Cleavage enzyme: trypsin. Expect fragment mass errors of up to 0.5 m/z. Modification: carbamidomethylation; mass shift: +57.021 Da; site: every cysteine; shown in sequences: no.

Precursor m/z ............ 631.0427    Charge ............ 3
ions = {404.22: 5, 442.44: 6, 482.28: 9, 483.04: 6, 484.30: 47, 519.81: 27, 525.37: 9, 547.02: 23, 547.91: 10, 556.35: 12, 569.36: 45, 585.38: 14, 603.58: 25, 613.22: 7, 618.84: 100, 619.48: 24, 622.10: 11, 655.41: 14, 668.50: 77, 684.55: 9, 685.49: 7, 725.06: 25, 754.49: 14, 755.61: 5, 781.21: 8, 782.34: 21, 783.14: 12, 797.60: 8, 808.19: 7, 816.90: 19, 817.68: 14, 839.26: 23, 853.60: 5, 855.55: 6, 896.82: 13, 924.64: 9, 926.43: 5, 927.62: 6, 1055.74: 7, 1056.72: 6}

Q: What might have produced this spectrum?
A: VDLDLVVVAPNAK[+8.0142]PPVAR[+10.0083], probability 0.99

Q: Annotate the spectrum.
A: y12²⁺ 618.84, y13²⁺ 668.50, y9²⁺ 484.30, y11²⁺ 569.36, y10²⁺ 519.81, y14²⁺ 725.06, y16²⁺ 839.26, y15²⁺ 782.34, b6 655.41, b7 754.49, y17²⁺ 896.82, b5 556.35, b9 924.64, b7 iso1 755.61

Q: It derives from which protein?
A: Translation initiation factor IF-3 (infC, A6QHL4), residues 45 to 62.

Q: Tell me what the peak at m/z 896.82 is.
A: The peak at m/z 896.82 comes from y17²⁺, that is, the last 17 residues (DLDLVVVAPNAKPPVAR), charge 2+.

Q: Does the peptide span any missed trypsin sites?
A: It has none.